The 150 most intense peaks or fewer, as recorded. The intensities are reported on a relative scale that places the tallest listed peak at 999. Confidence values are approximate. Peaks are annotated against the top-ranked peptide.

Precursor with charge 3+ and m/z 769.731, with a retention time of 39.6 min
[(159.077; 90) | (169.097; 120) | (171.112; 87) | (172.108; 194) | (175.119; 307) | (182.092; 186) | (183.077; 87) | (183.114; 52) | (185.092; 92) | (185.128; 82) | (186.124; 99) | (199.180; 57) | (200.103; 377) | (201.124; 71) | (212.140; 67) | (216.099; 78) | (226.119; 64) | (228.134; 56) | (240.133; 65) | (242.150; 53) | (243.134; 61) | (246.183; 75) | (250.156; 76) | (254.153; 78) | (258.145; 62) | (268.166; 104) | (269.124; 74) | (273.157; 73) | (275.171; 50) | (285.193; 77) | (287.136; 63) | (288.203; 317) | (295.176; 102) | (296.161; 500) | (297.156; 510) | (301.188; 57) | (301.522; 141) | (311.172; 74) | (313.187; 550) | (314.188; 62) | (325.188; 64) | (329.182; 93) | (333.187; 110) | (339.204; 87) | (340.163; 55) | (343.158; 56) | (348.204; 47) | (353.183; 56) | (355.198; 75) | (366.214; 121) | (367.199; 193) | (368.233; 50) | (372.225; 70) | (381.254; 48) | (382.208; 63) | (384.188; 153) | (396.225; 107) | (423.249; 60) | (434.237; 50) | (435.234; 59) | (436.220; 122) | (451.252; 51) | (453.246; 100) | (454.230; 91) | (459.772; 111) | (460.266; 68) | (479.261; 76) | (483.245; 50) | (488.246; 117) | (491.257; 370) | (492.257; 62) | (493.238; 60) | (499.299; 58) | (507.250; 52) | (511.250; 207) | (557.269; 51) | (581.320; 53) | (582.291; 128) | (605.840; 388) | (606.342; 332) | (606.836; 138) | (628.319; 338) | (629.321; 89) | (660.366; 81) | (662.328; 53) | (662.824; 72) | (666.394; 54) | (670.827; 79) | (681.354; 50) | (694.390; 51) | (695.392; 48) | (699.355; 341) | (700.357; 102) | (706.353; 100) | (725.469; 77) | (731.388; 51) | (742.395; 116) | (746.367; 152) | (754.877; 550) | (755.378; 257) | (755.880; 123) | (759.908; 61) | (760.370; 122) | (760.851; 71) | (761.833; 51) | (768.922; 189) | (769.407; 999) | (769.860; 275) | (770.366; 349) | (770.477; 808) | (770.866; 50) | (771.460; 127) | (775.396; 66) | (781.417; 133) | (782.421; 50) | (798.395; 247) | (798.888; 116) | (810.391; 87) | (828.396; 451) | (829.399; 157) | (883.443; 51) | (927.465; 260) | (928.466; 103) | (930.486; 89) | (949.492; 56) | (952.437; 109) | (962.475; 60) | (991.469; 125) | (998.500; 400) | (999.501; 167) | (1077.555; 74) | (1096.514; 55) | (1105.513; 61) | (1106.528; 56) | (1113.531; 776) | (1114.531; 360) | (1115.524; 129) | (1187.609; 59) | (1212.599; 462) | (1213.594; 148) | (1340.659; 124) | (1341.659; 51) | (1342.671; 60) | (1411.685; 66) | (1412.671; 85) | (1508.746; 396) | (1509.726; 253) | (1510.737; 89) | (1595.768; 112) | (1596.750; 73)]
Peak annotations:
mz,ion
159.077,int(AS)
169.097,int(PA)
171.112,int(GL)
172.108,a_2
175.119,y_1
182.092,b_2-H2O
183.077,b_2-NH3
183.114,int(LS-H2O)
185.092,int(SP)
185.128,int(AL)
200.103,b_2
201.124,int(LS)
216.099,int(SAG)
228.134,int(QV)
240.133,int(GLS-H2O)
242.150,int(AGL)
258.145,int(GLS)
285.193,a_3
287.136,int(ASAG)
295.176,b_3-H2O
296.161,b_3-NH3
297.156,int(PAQ)
313.187,b_3
314.188,b_3 13C
329.182,int(SAGL)
333.187,y_3
355.198,int(GLSP)
366.214,b_4-H2O
367.199,b_4-NH3
384.188,int(SPAQ)
396.225,int(PAQV)
434.237,y_4
453.246,b_5-H2O
454.230,b_5-NH3
491.257,y_5
492.257,y_5 13C
511.250,int(PAQVD)
557.269,y_11^2+
582.291,b_7-NH3
628.319,y_6
629.321,y_6 13C
670.827,y_13^2+
694.390,b_8-H2O
699.355,y_7
700.357,y_7 13C
706.353,y_14^2+
746.367,y_15-NH3^2+
754.877,y_15^2+
755.378,y_15^2+ 13C
755.880,y_15^2+ 13C2
781.417,b_9-H2O
782.421,b_9-H2O 13C
798.395,y_16^2+
810.391,y_8-H2O
828.396,y_8
829.399,y_8 13C
883.443,y_18^2+
927.465,y_9
928.466,y_9 13C
962.475,y_20^2+
998.500,y_10
999.501,y_10 13C
1096.514,y_11-NH3
1113.531,y_11
1114.531,y_11 13C
1212.599,y_12
1213.594,y_12 13C
1340.659,y_13
1341.659,y_13 13C
1342.671,y_13 13C2
1411.685,y_14
1508.746,y_15
1595.768,y_16
Candidate sequences:
* QALASAGLSPAQVDAVEAHGTGTR (confident)
Mods: none
Elemental formula: C96H159N31O35
Calculated mass: 2306.1615 Da
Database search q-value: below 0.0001
Measured neutral mass: 2306.171 Da
Order not shown by the fragments: Q1-A2, S5-A6, G7-L8, G22-T23

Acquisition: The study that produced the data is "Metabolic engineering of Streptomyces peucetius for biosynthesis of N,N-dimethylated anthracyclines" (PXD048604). Taxon: Streptomyces peucetius subsp. caesius. Digested with trypsin. Spectra were acquired by HCD fragmentation; the instrument was Q Exactive HF.